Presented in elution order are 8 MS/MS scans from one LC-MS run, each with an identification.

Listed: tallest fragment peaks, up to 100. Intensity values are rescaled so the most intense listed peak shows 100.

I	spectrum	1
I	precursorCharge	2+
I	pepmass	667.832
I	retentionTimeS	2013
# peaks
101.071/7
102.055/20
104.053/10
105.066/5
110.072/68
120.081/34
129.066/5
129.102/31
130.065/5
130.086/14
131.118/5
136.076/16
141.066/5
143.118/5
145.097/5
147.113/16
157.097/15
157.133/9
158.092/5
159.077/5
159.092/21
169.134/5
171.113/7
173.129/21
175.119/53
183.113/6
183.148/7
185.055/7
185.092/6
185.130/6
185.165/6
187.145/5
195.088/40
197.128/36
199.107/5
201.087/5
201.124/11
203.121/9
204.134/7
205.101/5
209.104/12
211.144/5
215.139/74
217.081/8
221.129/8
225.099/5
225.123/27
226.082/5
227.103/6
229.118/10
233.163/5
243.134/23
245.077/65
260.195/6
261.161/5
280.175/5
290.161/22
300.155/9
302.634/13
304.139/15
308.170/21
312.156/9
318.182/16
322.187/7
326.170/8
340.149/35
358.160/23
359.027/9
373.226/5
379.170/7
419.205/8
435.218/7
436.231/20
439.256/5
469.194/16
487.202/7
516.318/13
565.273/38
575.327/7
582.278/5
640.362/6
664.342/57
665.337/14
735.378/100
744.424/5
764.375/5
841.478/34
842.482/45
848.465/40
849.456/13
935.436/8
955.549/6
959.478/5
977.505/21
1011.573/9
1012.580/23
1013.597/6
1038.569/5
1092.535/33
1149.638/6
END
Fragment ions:
102.06 a1
120.08 Imm-F
143.12 int. AV-CO
157.13 int. LA-CO
158.09 y1-NH3
171.11 int. AV
175.12 y1
185.13 int. LA
201.12 int. LD-CO
215.14 a2
217.08 int. DE-CO
225.12 b2-H2O
229.12 int. LD
243.13 b2
245.08 int. DE
300.16 int. AVE
322.19 y2
340.15 b3-H2O
358.16 b3
419.21 y3-NH3
436.23 y3
469.19 b4-H2O
487.20 b4
565.27 y4
582.28 b5-H2O
664.34 y5
735.38 y6
848.47 y7
977.51 y8
1092.54 y9
Interpretation: ELDELAVENFR
Estimated probability: 99%
Next best: none in contention
Molecular formula: C58H91N15O21; Calculated monoisotopic mass: 1333.6514 Da; Residues the ladder does not order: E1-L2

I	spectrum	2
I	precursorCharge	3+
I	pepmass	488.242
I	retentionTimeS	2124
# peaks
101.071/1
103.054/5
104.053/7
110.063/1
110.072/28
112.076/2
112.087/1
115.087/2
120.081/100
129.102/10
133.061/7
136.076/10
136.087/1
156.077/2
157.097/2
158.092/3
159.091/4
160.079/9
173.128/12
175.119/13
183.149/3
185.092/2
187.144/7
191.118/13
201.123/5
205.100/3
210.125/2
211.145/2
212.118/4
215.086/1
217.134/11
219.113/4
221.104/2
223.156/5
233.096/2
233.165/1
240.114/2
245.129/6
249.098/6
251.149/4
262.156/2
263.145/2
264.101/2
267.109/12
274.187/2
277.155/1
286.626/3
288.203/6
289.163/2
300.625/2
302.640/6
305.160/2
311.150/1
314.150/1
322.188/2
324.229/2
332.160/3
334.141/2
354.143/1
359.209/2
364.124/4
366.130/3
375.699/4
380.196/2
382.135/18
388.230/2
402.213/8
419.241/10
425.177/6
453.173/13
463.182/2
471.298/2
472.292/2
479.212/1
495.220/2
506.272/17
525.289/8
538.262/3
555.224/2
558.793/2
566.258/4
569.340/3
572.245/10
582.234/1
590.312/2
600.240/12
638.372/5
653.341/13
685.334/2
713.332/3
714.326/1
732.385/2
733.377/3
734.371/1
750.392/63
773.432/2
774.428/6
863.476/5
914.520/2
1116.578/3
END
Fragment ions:
110.07 Imm-H
112.09 Imm-R-NH3
120.08 Imm-F
157.10 int. SP-CO
158.09 y1-NH3
175.12 y1
183.15 int. IP-CO
185.09 int. SP
191.12 a2
210.13 y3++
211.15 int. IP
219.11 b2
223.16 int. HI-CO
245.13 y4-NH3++
249.10 int. EH-H2O
251.15 int. HI
267.11 int. EH
300.63 b5++
305.16 y2-NH3
314.15 int. PFS-H2O
322.19 y2
332.16 int. PFS
334.14 b3
364.12 int. DEH-H2O
375.70 y6++
380.20 int. EHI
382.14 int. DEH
402.21 y3-NH3
419.24 y3
453.17 int. ADEH
463.18 b4
495.22 int. DEHI
506.27 y4
572.25 a5
582.23 b5-H2O
600.24 b5
653.34 y5
685.33 a6
713.33 b6
732.39 y6-H2O
750.39 y6
863.48 y7
Interpretation: FADEHIPFSPFR
Estimated probability: 99%
Next best: none in contention
Molecular formula: C70H95N17O18; Calculated monoisotopic mass: 1461.7041 Da; Protein's organism: Echinococcus multilocularis; Residues the ladder does not order: F1-A2

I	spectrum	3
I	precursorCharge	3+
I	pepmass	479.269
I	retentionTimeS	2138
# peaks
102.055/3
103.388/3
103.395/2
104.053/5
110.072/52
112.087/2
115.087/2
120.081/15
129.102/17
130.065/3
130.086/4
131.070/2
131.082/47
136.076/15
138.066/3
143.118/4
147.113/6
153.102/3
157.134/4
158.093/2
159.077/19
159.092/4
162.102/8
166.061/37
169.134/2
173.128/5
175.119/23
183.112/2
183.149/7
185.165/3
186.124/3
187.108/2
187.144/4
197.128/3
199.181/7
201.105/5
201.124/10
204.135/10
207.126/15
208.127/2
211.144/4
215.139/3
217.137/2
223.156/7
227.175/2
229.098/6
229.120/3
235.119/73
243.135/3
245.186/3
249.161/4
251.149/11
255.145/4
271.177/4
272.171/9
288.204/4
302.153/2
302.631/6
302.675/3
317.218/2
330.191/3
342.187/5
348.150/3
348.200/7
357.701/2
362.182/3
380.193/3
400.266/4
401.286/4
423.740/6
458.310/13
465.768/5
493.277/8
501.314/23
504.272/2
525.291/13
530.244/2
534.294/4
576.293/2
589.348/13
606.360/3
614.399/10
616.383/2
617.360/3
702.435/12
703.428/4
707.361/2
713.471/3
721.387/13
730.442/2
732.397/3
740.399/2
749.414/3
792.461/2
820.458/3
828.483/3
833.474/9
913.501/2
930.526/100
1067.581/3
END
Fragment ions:
104.05 Imm-M
110.07 Imm-H
112.09 Imm-R-NH3
131.08 a2
158.09 y1-NH3
159.08 b2
175.12 y1
271.18 y2-NH3
288.20 y2
302.15 int. IMG
342.19 int. PMI
348.20 int. IPH
401.29 y3
458.31 y4
465.77 y8++
530.24 int. PMIMG
534.29 y9++
576.29 int. PHPMI
589.35 y5
702.44 y6
833.47 y7
913.50 y8-NH3
930.53 y8
1067.58 y9
Interpretation: SAIPHPMIMGIIR
Estimated probability: 99%
Next best: none in contention
Molecular formula: C64H110N18O15S2; Calculated monoisotopic mass: 1434.7839 Da; Residues the ladder does not order: S1-A2, I3-P4

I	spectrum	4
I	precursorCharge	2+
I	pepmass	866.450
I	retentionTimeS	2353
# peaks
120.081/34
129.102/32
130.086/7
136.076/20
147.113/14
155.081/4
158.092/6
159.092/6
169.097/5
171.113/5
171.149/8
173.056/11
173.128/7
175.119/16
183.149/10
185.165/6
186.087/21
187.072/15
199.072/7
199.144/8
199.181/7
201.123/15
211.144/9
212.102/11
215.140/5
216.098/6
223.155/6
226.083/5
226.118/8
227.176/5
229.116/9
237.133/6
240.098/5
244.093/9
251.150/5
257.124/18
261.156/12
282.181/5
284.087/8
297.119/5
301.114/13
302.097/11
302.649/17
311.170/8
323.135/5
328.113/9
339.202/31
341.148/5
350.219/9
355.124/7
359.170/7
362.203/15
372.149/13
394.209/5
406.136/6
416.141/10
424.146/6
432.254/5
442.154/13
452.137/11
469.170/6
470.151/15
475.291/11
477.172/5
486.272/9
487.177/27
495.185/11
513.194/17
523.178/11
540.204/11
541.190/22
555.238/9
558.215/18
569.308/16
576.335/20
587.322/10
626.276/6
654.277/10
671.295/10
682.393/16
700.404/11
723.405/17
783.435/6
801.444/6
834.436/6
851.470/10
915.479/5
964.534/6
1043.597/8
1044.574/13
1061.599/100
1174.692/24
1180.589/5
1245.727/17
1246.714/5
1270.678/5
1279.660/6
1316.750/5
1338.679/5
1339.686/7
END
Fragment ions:
120.08 Imm-F
129.10 y1-H2O
130.09 y1-NH3
147.11 y1
158.09 int. NA-CO
173.06 b2
183.15 int. LP-CO
186.09 int. NA
187.07 int. GE
211.14 int. LP
215.14 int. TL
216.10 int. TN
226.08 int. EN-H2O
244.09 int. EN
257.12 int. NAA
261.16 y2
282.18 int. ALP
284.09 b3-H2O
301.11 int. GEN
302.10 b3
339.20 int. PLQ
362.20 y3
372.15 int. GENA
416.14 b4
469.17 b5-H2O
470.15 b5-NH3
475.29 y4
486.27 int. PLQF
487.18 b5
540.20 b6-H2O
541.19 b6-NH3
558.22 b6
576.34 y5
587.32 int. PLQFT
654.28 b7-NH3
671.30 b7
700.40 int. PLQFTL
723.41 y6
834.44 y7-NH3
851.47 y7
964.53 y8
1043.60 y9-H2O
1044.57 y9-NH3
1061.60 y9
1174.69 y10
1245.73 y11
1316.75 y12
Interpretation: DGENAALPLQFTLTNK
Estimated probability: 99%
Next best: none in contention
Molecular formula: C76H122N20O26; Calculated monoisotopic mass: 1730.8839 Da; Protein's organism: Echinococcus multilocularis; Residues the ladder does not order: D1-G2

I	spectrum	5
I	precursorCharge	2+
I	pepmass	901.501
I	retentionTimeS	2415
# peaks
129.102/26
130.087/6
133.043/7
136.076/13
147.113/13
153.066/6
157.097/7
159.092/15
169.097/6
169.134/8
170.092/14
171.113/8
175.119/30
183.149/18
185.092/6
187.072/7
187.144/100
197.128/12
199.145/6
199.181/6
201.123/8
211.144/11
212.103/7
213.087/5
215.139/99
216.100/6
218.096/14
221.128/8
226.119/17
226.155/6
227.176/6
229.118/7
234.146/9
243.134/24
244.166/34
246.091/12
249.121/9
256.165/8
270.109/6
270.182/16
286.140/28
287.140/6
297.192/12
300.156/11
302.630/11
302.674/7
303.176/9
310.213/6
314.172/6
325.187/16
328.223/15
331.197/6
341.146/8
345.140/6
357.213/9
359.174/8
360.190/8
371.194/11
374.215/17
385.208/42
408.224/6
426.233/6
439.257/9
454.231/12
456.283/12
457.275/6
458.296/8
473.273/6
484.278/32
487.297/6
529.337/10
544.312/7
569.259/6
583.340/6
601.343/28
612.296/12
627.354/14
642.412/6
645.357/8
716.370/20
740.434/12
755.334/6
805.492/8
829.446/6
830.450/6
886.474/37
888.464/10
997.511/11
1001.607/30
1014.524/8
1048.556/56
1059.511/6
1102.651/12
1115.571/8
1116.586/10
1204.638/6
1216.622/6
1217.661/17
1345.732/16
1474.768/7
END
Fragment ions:
129.10 y1-H2O
130.09 y1-NH3
136.08 Imm-Y
147.11 y1
187.14 a2
197.13 b2-H2O
215.14 b2
226.16 y2-H2O
244.17 y2
300.16 int. LEG
310.21 b3-H2O
328.22 b3
345.14 int. GADT
360.19 int. PVY
371.19 int. LEGA
439.26 b4-H2O
457.28 b4
458.30 y4
473.27 int. PVYL
529.34 y5
544.31 int. PVYLA
642.41 y6
645.36 int. PVYLAT
805.49 y7
997.51 b10
1001.61 y9
1102.65 y10
1217.66 y11
1345.73 y13
1474.77 y14
Interpretation: TILEGADTPVYLATLPK
Estimated probability: 99%
Next best: none in contention
Molecular formula: C83H136N18O26; Calculated monoisotopic mass: 1800.9873 Da; Residues the ladder does not order: T1-I2, G5-A6, P9-V10, T14-L15

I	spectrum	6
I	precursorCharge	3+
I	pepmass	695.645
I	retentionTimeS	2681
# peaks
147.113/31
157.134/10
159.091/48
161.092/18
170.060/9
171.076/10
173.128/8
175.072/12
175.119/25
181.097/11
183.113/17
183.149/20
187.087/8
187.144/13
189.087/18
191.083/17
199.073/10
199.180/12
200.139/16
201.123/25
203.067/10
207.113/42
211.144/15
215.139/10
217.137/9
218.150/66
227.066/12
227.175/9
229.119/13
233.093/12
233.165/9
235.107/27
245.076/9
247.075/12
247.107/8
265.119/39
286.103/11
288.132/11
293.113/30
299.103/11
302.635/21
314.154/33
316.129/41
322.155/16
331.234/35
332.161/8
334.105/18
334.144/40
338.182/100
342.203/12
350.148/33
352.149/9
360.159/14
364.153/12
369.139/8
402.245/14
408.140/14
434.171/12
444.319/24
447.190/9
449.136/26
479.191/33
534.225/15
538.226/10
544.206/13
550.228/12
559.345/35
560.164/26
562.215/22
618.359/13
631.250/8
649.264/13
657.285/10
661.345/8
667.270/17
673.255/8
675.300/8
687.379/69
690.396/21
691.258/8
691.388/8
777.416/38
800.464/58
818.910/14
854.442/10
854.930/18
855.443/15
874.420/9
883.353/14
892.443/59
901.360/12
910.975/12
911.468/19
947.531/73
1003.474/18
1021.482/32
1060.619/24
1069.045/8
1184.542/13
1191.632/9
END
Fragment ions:
147.11 y1
159.09 Imm-W
161.09 a2
171.08 b2-H2O
189.09 b2
200.14 y2-H2O
201.12 y2-NH3
218.15 y2
331.23 y3
334.11 int. DSM
334.14 b3-H2O
342.20 int. DLI
352.15 b3
360.16 int. MDL
364.15 int. EYA
408.14 int. YED
444.32 y4
447.19 int. SMDL
449.14 int. DSMD
479.19 int. YWE
538.23 b4
550.23 int. WEYA
559.35 y5
649.26 b5-H2O
667.27 b5
777.42 y7
874.42 y8-H2O
883.35 b7-H2O
892.44 y8
901.36 b7
1003.47 y9-H2O
1021.48 y9
1184.54 y10
Interpretation: STYWEYAYEDSMDLIAK
Estimated probability: 99%
Next best: none in contention
Molecular formula: C95H133N19O32S; Calculated monoisotopic mass: 2083.9085 Da; Protein's organism: Echinococcus multilocularis; Residues the ladder does not order: S1-T2, Y6-A7, S11-M12

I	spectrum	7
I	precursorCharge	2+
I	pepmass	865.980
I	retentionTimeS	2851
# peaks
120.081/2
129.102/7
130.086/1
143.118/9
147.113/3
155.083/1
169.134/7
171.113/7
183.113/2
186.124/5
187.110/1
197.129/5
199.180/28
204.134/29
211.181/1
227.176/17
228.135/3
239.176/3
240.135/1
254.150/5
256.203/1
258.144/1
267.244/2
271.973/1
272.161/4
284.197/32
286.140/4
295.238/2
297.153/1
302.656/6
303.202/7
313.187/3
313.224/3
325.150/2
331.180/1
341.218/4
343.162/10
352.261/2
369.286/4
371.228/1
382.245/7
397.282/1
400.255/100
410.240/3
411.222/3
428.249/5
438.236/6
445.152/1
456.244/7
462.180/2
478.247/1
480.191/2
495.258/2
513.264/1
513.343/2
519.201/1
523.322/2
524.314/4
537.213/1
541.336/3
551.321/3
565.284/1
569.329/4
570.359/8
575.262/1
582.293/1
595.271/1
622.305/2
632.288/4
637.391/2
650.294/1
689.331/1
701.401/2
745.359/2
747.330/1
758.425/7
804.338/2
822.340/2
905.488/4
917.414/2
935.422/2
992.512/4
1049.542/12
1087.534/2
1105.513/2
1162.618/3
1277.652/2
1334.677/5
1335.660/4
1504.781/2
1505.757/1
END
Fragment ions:
120.08 Imm-F
129.10 y1-H2O
130.09 y1-NH3
143.12 int. LG-CO
147.11 y1
169.13 int. PV-CO
171.11 int. LG
186.12 y2-H2O
187.11 y2-NH3
197.13 int. PV
199.18 a2
204.13 y2
227.18 b2
228.14 int. GLG
240.14 int. LGS-H2O
254.15 int. PVG
256.20 a3
258.14 int. LGS
284.20 b3
286.14 int. LGD
303.20 y3
341.22 int. LGLG
343.16 int. GLGD
369.29 a4
382.25 y4-H2O
397.28 b4
400.26 y4
513.34 y5
541.34 a6
551.32 b6-H2O
569.33 b6
570.36 y6
701.40 y7
758.43 y8
905.49 y9
992.51 y10
1049.54 y11
1162.62 y12
1277.65 y13
1334.68 y14
1504.78 y16
Interpretation: ILGLGDLGSFGMGIPVGK
Estimated probability: 95%
Next best: none in contention
Molecular formula: C79H131N19O22S; Calculated monoisotopic mass: 1729.9437 Da; Protein's organism: Echinococcus multilocularis; Residues the ladder does not order: none

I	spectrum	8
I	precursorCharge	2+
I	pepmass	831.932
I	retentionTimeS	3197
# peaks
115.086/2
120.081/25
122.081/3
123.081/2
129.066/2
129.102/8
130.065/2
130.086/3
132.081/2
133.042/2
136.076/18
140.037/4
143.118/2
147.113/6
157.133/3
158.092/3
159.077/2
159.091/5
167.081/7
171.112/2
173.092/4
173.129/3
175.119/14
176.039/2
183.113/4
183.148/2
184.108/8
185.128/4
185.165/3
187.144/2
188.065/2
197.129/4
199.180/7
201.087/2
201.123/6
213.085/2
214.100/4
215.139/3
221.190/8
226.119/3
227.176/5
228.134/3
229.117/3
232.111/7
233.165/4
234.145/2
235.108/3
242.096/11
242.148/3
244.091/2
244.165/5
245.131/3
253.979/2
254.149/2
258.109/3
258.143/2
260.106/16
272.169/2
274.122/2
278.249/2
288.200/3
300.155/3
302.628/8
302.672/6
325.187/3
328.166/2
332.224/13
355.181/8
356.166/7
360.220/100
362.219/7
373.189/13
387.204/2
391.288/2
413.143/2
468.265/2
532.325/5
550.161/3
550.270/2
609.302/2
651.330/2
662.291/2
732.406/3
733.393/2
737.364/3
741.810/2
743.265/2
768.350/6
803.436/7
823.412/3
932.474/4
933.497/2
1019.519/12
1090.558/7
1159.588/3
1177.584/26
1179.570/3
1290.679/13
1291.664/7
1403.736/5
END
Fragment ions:
158.09 y1-NH3
175.12 y1
232.11 a2
242.10 b2-H2O
260.11 b2
288.20 y2
355.18 b3-H2O
356.17 b3-NH3
373.19 b3
468.27 b4-H2O
532.33 y4
732.41 y6
803.44 y7
823.41 precursor-NH3++
932.47 y8
1019.52 y9
1090.56 y10
1159.59 y11-H2O
1177.58 y11
1290.68 y12
1403.74 y13
Interpretation: QMIISASEAAEMIIR
Estimated probability: 99%
Next best: none in contention
Molecular formula: C70H123N19O23S2; Calculated monoisotopic mass: 1661.8481 Da; Protein's organism: Echinococcus multilocularis; Residues the ladder does not order: Q1-M2, A10-E11, M12-I13

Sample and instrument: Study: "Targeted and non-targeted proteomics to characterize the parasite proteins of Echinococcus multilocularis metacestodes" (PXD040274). The sample material stems from Echinococcus multilocularis. The sample was digested using trypsin. Which fragmentation method? HCD.